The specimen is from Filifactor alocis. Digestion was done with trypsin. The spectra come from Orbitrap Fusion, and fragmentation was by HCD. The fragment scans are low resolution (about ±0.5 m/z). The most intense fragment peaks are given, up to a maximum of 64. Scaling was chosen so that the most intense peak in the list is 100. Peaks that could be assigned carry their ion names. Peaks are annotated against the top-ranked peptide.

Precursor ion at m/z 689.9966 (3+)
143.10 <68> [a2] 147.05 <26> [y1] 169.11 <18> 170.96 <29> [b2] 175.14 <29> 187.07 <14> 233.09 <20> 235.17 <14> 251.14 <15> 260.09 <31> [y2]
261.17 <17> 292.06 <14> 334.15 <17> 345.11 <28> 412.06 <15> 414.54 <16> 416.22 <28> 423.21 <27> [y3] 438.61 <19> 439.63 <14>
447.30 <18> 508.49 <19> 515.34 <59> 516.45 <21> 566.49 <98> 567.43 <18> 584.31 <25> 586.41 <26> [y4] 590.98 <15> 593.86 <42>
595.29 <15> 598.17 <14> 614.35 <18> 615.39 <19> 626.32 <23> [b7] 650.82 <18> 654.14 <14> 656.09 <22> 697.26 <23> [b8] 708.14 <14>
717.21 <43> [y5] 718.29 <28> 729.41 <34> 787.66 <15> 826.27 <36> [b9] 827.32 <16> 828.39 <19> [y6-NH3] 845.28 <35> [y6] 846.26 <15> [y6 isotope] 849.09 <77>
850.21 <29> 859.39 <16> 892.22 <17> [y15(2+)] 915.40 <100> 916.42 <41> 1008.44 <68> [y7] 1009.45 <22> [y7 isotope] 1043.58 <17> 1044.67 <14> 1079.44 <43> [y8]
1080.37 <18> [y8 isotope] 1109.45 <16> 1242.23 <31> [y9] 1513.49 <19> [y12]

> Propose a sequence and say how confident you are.
AVDPATAAEYAYQMYYLK (confident)

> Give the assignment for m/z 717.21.
The peak at m/z 717.21 is assigned to y5, which represents the last 5 residues (MYYLK), charge 1+.

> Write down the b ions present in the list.
b2, b7, b8 and b9.

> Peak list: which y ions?
y1, y2, y3, y4, y5, y6, y7, y8, y9, y12 and y15.

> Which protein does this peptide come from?
ABC transporter, substrate-binding protein, family 5 (HMPREF0389_00804, D6GQ29), residues 124 to 141.